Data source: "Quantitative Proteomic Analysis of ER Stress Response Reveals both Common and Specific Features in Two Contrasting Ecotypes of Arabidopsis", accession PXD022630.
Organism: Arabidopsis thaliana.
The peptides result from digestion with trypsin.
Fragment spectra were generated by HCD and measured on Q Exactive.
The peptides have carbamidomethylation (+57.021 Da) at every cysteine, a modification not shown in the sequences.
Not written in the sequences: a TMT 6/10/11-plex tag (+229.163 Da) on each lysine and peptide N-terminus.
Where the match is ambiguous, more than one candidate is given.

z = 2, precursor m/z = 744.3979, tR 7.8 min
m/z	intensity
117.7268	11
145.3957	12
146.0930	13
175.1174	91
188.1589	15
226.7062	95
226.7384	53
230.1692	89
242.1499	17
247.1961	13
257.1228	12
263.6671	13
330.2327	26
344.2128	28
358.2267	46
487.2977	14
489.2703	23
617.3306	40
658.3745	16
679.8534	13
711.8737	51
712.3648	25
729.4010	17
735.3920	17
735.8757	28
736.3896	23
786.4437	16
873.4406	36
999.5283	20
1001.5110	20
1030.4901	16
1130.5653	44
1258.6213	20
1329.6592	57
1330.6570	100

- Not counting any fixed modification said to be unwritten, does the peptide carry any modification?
  Nope.

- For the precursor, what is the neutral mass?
  Take the m/z, subtract 1.00728, multiply what remains by 2, and you get 1486.781 Da.

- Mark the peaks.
  175.1174 -> y1 +R, 487.2977 -> y4 +LQA, 999.5283 -> y8, 1130.5653 -> y9 +M, 358.2267 -> b1 +Q, 489.2703 -> b2 +M, 617.3306 -> b3 +Q, 873.4406 -> b5 +QQ, 1001.5110 -> b6 +Q, 330.2327 -> a1, 735.3920 -> prec-18^2, 735.8757 -> prec-17^2, 230.1692 -> tag ion, 736.3896 -> prec-17^2 iso1

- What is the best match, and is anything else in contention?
  QMQQQQLQAR [confident]

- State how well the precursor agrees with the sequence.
  Referenced to the computed m/z of 744.4011, the error is -4.4 ppm.

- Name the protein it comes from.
  Mediator of RNA polymerase II transcription subunit 15a (MED15A, F4I171), residues 848 to 857; it is shared, with other genes numbering 4.

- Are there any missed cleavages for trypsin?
  No missed sites.